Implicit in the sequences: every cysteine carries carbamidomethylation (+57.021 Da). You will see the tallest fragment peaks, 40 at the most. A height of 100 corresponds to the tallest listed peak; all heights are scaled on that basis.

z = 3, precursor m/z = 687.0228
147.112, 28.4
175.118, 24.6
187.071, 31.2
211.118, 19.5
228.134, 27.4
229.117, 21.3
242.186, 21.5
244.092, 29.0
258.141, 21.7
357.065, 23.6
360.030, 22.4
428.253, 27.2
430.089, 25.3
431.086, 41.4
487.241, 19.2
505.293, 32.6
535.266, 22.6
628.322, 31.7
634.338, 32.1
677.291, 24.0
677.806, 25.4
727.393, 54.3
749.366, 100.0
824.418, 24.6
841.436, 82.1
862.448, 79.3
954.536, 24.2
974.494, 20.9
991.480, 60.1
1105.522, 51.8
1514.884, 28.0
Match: GEIKAEVNLNEIDEKTEK
Conf.: very strong, 99%
Not ruled out: none
Formula: C87H147N23O34 | Precursor mass error: -0.7 ppm | Protein: ABC transporter ATP-binding protein (BATR1942_20975, A0ABN3ZHP2) | Location: 210-227 | Organism: Bacillus atrophaeus | Precursor neutral mass: 2058.047 Da
Peak labels: y1 at 147.112; y4 at 505.293; y5 at 634.338; y6 at 749.366; y7 at 862.448; y8 at 991.480; y9 at 1105.522; b2 at 187.071; b4 at 428.253; b6 at 628.322; b7 at 727.393; b8 at 841.436; b9 at 954.536; y2-H2O at 258.141; y8-H2O(2+) at 487.241; b8-NH3 at 824.418; internal NL at 228.134; internal EV at 229.117; internal IK at 242.186; internal NE at 244.092

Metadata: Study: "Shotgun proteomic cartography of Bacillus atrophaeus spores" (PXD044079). The sample derives from Bacillus atrophaeus ATCC 9372. Sample details: strain: ATCC 9372; material: spores; extract: SDS-PAGE single band, trypsin digest. Proteins were subjected to digestion with trypsin. The spectra were recorded on Q Exactive HF.